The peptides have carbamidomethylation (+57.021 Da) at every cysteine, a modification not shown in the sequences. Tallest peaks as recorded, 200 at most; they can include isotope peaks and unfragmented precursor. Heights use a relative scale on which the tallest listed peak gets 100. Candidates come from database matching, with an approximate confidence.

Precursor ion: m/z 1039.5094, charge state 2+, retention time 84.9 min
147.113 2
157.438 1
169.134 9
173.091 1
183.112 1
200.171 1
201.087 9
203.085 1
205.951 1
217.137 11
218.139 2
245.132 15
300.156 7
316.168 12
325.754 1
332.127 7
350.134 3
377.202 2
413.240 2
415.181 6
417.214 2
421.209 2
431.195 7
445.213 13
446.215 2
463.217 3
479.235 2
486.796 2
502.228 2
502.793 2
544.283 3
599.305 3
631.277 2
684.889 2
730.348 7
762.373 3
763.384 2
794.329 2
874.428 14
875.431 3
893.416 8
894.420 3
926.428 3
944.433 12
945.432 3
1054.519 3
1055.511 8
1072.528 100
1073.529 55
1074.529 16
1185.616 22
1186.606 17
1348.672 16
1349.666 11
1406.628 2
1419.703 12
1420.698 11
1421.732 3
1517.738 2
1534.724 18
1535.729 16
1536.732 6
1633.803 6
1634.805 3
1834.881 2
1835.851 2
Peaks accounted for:
y9 1072.528
y9 M+1 1073.529
y10 1185.616
y13 1534.724
y13 M+1 1535.729
y11 1348.672
y9 M+2 1074.529
b2 245.132
y7 874.428
b4 445.213
y12 1419.703
b3 316.168
a2 217.137
y12 M+1 1420.698
y11 M+1 1349.666
int. AE 201.087
b8 893.416
y9-17 1055.511
int. MAE 332.127
int. AEV 300.156
b7 730.348
int. MAEV 431.195
int. AEVD 415.181
y13 M+2 1536.732
y14 1633.803
int. DAY 350.134
y7 M+1 875.431
y9-18 1054.519
b5 544.283
y14 M+1 1634.805
b8 M+1 894.420
int. DAYI 463.217
y13-17 1517.738
a4 417.214
int. ERDT 502.228
b4 M+1 446.215
y3 377.202
y1 147.113
a2 M+1 218.139
int. MA 203.085
int. AE-28 173.091
Best hit: LMAEVDAYIPTPERDTEK
Assignment confidence: 99%
PTMs: none; Elemental formula: C90H144N22O32S; Precursor mass error: +0.2 ppm; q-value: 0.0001; Organism: Helicobacter pylori

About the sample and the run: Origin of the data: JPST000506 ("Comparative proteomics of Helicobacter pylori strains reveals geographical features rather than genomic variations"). Recorded for this sample: organism: Helicobacter pylori. Digestion of the proteins employed trypsin.